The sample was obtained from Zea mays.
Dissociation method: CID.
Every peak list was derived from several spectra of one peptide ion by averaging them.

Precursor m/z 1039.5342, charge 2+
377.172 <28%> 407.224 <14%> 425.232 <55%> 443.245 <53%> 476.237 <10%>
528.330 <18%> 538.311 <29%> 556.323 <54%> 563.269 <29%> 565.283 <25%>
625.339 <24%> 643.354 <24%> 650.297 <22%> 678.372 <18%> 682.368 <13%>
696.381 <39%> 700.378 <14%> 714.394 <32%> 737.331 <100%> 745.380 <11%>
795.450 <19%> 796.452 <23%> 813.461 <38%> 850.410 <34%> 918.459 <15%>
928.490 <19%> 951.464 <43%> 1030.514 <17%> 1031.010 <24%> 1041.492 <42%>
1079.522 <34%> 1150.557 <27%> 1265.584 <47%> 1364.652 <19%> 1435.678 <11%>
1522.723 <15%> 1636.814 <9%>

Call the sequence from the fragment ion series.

Precursor (2+) at m/z 1039.5342: neutral mass 2077.054 Da.

Beginning at water plus a proton (19.018), read the y ions from the C-terminus:
y ion 377.172: +358.154 = an unresolved gap
y ion 476.237: +99.065 = V
y ion 563.269: +87.032 = S
y ion 650.297: +87.028 = S
y ion 737.331: +87.034 = S
y ion 850.410: +113.079 = L/I
y ion 951.464: +101.054 = T
y ion 1079.522: +128.058 = Q
y ion 1150.557: +71.035 = A
y ion 1265.584: +115.027 = D
y ion 1364.652: +99.068 = V
y ion 1435.678: +71.026 = A
y ion 1522.723: +87.045 = S
Whole peptide (MH+) minus the last y ion: 555.34 = an unresolved gap

b series, N-terminal residue first, counted from a proton (1.007):
b ion 443.245: +442.238 = an unresolved gap
b ion 556.323: +113.078 = L/I
b ion 643.354: +87.031 = S
b ion 714.394: +71.040 = A
b ion 813.461: +99.067 = V
b ion 928.490: +115.029 = D

So far the sequence reads [gap 442.238]LSAVDAQTLSSSV[gap 358.154], with masses in place of the unread parts. Leu and Ile weigh the same, so both are written L.

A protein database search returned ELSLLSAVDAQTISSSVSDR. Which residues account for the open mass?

442.238 Da is ELSL, whose residues add up to 442.243.
358.154 Da is SDR, whose residues add up to 358.160.
Its calculated mass is 2077.054 Da, and the precursor gives 2077.054.

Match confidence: 99%
Peak labels:
377.172,y3 +SDR
476.237,y4 +V
563.269,y5 +S
650.297,y6 +S
737.331,y7 +S
850.410,y8 +I
951.464,y9 +T
1079.522,y10 +Q
1150.557,y11 +A
1265.584,y12 +D
1364.652,y13 +V
1435.678,y14 +A
1522.723,y15 +S
918.459,y18^2 +SLL
443.245,b4
556.323,b5 +L
643.354,b6 +S
714.394,b7 +A
813.461,b8 +V
928.490,b9 +D
425.232,b4-H2O
538.311,b5-H2O
625.339,b6-H2O
696.381,b7-H2O
795.450,b8-H2O
528.330,a5
1030.514,p-H2O^2
1031.010,p-NH3^2